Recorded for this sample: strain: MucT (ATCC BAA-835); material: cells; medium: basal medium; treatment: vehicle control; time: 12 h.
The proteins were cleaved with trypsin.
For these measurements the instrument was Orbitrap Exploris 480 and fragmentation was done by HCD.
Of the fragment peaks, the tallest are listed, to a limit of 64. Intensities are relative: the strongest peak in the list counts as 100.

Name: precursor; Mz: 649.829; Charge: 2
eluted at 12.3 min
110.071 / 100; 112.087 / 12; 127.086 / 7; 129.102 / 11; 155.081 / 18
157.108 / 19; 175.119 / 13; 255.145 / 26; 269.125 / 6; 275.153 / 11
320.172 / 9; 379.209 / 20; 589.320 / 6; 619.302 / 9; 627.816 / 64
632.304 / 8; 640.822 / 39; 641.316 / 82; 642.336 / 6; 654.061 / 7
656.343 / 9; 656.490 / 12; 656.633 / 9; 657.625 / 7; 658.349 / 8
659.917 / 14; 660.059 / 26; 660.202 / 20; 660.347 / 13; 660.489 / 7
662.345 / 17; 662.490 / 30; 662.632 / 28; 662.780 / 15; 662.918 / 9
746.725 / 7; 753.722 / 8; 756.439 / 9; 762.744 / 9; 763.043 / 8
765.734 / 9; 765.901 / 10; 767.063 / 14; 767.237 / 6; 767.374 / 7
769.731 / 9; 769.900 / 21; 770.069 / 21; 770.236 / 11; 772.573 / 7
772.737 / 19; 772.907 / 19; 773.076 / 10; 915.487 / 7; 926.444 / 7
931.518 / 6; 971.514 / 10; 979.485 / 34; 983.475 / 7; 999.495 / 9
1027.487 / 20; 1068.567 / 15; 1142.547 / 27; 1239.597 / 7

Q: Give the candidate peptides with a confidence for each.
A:
* RYPTSYTGTPR, probability 99%

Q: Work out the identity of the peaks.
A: 175.119 [y1]; 979.485 [y9]; 1142.547 [y10]; 320.172 [b2]; 926.444 [b8]; 1027.487 [b9]; 157.108 [y1-H2O]; 255.145 [y2-NH3]; 999.495 [a9]; 640.822 [p-H2O++]; 641.316 [p-NH3++]; 112.087 [imm. R-NH3]

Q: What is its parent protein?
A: HNH Cas9-type domain-containing protein (Amuc_2010, B2UP49), residues 1091 to 1101.